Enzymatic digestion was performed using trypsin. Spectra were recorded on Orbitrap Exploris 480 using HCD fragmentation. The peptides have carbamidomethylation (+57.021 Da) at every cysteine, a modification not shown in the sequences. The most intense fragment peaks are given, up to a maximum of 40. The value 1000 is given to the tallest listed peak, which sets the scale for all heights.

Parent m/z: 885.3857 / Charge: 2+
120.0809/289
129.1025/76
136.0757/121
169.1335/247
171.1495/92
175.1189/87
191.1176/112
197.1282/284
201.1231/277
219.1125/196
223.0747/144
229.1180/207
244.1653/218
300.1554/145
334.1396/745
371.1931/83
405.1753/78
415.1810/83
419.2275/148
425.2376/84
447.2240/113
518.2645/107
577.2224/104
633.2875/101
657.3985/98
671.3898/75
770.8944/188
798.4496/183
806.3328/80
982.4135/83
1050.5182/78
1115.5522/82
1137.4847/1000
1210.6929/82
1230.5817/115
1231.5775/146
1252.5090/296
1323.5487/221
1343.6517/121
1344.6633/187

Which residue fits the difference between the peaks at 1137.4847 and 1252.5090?
Observed difference: 115.0243. Matching residue: aspartate (D). Residue mass: 115.0269.

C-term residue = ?
Histidine, i.e. H.

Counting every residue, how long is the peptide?
A total of 15 residues.

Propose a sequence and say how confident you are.
FADLADPSFTQYEEH
Reliability: 0.99

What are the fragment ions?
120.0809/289 Imm-F
129.1025/76 ?
136.0757/121 Imm-Y
169.1335/247 ?
171.1495/92 ?
175.1189/87 ?
191.1176/112 a2
197.1282/284 ?
201.1231/277 DL-CO internal
219.1125/196 b2
223.0747/144 ?
229.1180/207 DL internal
244.1653/218 ?
300.1554/145 ADL internal
334.1396/745 b3
371.1931/83 ADLA internal
405.1753/78 ?
415.1810/83 DLAD internal
419.2275/148 a4
425.2376/84 ?
447.2240/113 b4
518.2645/107 b5
577.2224/104 y4
633.2875/101 b6
657.3985/98 ?
671.3898/75 ?
770.8944/188 ?
798.4496/183 ?
806.3328/80 y6
982.4135/83 ?
1050.5182/78 ?
1115.5522/82 ?
1137.4847/1000 y9
1210.6929/82 ?
1230.5817/115 ?
1231.5775/146 ?
1252.5090/296 y10
1323.5487/221 y11
1343.6517/121 ?
1344.6633/187 ?

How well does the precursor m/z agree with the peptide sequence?
We calculate m/z 885.3863, so the error is -0.7 ppm.